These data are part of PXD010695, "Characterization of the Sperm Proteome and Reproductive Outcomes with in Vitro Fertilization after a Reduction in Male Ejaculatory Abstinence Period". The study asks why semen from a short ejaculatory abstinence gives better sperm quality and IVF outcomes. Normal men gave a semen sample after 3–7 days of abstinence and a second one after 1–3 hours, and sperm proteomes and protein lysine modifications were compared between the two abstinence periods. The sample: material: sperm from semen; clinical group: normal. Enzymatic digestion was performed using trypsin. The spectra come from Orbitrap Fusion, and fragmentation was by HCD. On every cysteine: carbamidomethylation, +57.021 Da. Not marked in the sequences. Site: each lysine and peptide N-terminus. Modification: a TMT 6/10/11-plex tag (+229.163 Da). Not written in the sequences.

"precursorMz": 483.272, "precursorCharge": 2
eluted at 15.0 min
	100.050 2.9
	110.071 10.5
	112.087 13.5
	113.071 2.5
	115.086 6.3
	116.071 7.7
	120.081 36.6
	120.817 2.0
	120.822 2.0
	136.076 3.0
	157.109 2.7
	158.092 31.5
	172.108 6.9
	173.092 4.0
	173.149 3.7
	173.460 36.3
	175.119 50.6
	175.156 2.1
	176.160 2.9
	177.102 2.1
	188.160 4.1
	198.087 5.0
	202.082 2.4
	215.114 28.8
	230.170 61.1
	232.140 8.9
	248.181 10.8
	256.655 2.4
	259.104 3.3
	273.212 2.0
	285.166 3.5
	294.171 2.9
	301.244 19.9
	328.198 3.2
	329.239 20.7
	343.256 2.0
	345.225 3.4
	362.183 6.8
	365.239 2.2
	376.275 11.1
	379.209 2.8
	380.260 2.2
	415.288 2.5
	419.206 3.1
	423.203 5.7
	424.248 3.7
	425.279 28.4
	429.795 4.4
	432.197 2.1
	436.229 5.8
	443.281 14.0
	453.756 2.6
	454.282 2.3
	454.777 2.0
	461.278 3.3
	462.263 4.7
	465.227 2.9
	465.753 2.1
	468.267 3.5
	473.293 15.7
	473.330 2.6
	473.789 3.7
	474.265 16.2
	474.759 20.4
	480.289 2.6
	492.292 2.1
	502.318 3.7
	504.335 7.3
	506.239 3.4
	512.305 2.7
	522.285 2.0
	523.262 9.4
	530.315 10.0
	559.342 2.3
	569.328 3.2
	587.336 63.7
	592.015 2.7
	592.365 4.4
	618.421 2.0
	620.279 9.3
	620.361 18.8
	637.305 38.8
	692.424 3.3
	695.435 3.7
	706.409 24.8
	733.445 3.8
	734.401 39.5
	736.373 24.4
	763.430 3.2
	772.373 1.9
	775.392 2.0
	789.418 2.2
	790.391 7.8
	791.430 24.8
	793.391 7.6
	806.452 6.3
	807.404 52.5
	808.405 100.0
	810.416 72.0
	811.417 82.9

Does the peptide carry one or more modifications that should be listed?
No.

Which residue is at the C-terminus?
That is arginine (R).

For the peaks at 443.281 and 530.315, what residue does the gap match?
Gap: 87.034 | Match: serine (S) | Residue mass: 87.032

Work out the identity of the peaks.
587.336 (b4) | 230.170 (intact tag) | 175.119 (y1) | 734.401 (b5) | 637.305 (y6) | 120.081 (F immonium) | 158.092 (y1-NH3) | 215.114 (y2-NH3) | 791.430 (b6) | 706.409 (a5) | 329.239 (b1) | 474.759 (p-NH3++) | 301.244 (a1) | 474.265 (p-H2O++) | 443.281 (b2) | 112.087 (R-NH3 immonium) | 530.315 (b3) | 523.262 (y5) | 620.279 (y6-NH3) | 232.140 (y2) | 362.183 (y3-NH3) | 436.229 (y4) | 502.318 (a3) | 506.239 (y5-NH3) | 259.104 (int(NSG)) | 569.328 (b4-H2O) | 763.430 (a6) | 419.206 (y4-NH3) | 379.209 (y3) | 512.305 (b3-H2O) | 157.109 (y1-H2O) | 415.288 (a2) | 202.082 (int(NS)) | 559.342 (a4)

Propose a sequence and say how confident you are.
VNSGFGR, very high

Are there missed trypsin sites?
No missed cleavages.

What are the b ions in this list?
b1, b2, b3, b4, b5 and b6.

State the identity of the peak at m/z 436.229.
The peak at m/z 436.229 comes from y4, that is, the last 4 residues (GFGR), charge 1+.